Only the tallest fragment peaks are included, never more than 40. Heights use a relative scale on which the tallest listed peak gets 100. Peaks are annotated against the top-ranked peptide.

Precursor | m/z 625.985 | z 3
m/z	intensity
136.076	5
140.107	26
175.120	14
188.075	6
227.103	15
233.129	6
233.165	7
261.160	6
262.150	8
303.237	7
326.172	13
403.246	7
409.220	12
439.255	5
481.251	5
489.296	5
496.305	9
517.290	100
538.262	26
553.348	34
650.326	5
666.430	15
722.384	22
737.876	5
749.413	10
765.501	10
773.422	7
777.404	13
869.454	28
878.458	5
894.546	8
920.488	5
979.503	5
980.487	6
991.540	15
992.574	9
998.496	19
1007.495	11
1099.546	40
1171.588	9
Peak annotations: [(175.120, "y(1)"), (262.150, "y(2)"), (409.220, "y(3)"), (538.262, "y(4)"), (722.384, "y(5)"), (869.454, "y(6)"), (998.496, "y(7)"), (1099.546, "y(8)"), (403.246, "b(3)"), (517.290, "b(4)"), (777.404, "b(6)"), (878.458, "b(7)"), (1007.495, "b(8)"), (980.487, "y(7)-H2O"), (489.296, "a(4)"), (749.413, "a(6)"), (979.503, "a(8)"), (136.076, "Imm-Y")]
Call: RVFNPYTEFK[Propionyl]EFSR (fairly high, 90%)
PTMs: propionylation on K10; Calculated mass: 1874.9315 Da; Backbone bonds with an ion: 10 of 13; Precursor neutral mass: 1874.933 Da; Residues the ladder does not order: R1-F3, P5-Y6

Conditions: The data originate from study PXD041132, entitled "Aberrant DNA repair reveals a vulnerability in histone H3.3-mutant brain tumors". Origin (species): Homo sapiens. The study asks how pediatric glioma histone H3.3 mutations (K27M, G34R, G34V) affect histone modifications alongside aberrant DNA repair. U2OS cells expressing SNAP-tagged wild-type or mutant H3.3 were extracted, and histone bands were profiled for post-translational modifications by label-free LC-MS/MS, with solvent blanks included. The sample: strain: U2OS; material: cells (histone gel bands from total extract). The protease here was trypsin. Instrument = Q Exactive HF; fragmentation = HCD.